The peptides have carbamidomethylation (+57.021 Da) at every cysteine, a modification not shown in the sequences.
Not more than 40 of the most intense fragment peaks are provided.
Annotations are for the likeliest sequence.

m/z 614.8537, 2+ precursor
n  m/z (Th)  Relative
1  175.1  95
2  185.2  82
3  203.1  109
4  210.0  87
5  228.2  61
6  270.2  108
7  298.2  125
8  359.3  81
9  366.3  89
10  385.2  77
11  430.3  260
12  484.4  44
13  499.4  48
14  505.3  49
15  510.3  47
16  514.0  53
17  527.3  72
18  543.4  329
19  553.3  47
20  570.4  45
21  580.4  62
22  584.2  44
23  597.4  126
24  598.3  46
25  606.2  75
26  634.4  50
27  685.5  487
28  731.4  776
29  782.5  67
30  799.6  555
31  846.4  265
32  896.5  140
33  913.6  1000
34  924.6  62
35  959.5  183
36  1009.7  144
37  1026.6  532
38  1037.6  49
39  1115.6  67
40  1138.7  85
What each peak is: 359.3 -> y3 | 543.4 -> y5 | 685.5 -> y7 | 799.6 -> y8 | 913.6 -> y9 | 1026.6 -> y10 | 514.0 -> y10++ | 203.1 -> b2 | 228.2 -> y2-H2O | 896.5 -> y9-NH3 | 1009.7 -> y10-NH3 | 185.2 -> b2-H2O | 298.2 -> b3-H2O | 527.3 -> b5-NH3 | 1037.6 -> b11-NH3 | 175.1 -> y1 or a2 | 430.3 -> y4 or b4 | 597.4 -> y6-NH3 or b6-H2O
Sequence: TTLNNAALALAR
Posterior probability: 99%
Modifications: none
Molecular formula: C52H93N17O17
Calculated monoisotopic mass: 1227.6935 Da
Error: -0.6 ppm

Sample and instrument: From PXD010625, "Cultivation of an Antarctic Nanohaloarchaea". The sample: run type: fraction series; organism: Candidatus Nanohaloarchaeum antarcticus with Halorubrum lacusprofundi (enrichment co-culture); material: cells (whole cell protein extract); extract: SDS-PAGE gel slice, in-gel trypsin digest; fraction: gel slice 95-175 kDa. Peptides were produced with trypsin as the protease. Note that the instrument was Orbitrap Fusion Lumos. Expect fragment mass errors of up to 0.5 m/z.